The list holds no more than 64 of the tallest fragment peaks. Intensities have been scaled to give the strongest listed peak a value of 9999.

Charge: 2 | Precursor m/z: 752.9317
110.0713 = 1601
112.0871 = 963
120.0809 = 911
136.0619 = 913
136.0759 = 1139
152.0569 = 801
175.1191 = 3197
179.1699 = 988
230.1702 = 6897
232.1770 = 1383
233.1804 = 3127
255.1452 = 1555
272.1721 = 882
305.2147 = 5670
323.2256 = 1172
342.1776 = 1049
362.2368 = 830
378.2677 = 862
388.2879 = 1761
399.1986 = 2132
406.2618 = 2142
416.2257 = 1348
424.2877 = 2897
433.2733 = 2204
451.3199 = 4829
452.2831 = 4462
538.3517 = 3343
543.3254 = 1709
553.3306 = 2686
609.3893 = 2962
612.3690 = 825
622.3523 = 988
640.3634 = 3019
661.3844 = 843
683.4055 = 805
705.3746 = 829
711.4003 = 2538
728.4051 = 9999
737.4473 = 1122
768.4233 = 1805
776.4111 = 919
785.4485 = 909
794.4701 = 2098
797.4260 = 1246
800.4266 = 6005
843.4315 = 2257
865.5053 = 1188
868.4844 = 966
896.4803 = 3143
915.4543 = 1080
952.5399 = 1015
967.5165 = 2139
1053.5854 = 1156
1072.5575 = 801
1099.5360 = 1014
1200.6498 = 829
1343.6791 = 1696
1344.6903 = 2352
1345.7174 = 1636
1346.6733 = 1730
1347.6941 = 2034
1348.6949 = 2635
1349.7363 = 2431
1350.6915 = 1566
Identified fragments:
305.2147 intact tag
451.3199 y1
452.2831 b1
538.3517 y2
896.4803 b6
640.3634 b3
609.3893 y3
424.2877 a1
553.3306 b2
711.4003 b4
967.5165 b7
794.4701 y5
768.4233 b5
865.5053 y6
1053.5854 y8
737.4473 y4
952.5399 y7
622.3523 b3-H2O
868.4844 a6
120.0809 F immonium
612.3690 a3
683.4055 a4
Possible sequences: {"[TMTpro]-FTSAGQASK[TMTpro]": "99%"}
Modified residues: a TMTpro tag on the N-terminus and a TMTpro tag on K9; Molecular formula: C54[13C]14H111N13[15N]4O20; Theoretical neutral mass: 1503.8542 Da; Precursor mass error: -3.6 ppm; Share of listed intensity explained: 38%; Protein match: Heterogeneous nuclear ribonucleoprotein L-like (HNRNPLL, Q8WVV9); Protein's organism: Homo sapiens; Precursor neutral mass: 1503.849 Da; Order not fixed by the main ion series: none

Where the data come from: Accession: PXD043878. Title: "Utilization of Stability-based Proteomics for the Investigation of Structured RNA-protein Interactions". organism=Homo sapiens. Sample conditions: strain: LNCaP; material: nuclear lysate. Digest: trypsin. Run on Orbitrap Exploris 480, fragmented with HCD.